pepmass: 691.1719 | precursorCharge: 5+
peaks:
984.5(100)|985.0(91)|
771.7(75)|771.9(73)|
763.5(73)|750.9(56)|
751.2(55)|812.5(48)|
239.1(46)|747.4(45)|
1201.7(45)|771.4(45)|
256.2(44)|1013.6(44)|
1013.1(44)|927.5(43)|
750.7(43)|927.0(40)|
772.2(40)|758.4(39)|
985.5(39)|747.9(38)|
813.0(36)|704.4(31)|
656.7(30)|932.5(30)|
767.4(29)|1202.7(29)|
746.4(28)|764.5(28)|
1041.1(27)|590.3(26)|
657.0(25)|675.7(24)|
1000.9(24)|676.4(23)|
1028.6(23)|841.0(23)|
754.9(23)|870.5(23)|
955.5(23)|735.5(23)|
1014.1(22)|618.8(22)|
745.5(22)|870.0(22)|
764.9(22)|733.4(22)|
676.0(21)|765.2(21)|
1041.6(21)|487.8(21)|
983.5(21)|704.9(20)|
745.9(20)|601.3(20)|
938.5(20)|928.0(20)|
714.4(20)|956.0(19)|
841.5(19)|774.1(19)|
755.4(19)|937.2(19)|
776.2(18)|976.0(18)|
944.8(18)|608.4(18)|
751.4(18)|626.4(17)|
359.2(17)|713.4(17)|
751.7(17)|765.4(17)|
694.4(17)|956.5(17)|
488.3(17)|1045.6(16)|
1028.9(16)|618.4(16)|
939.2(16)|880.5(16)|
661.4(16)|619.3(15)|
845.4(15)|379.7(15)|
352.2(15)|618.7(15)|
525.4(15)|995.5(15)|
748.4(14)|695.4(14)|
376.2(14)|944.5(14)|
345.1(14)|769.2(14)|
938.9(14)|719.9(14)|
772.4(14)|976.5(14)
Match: no confident match
Neutral mass: 3450.823 Da

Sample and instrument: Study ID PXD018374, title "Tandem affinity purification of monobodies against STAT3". Origin (species): Homo sapiens. The instrument was Q Exactive. Fragment tolerance: 0.5 m/z.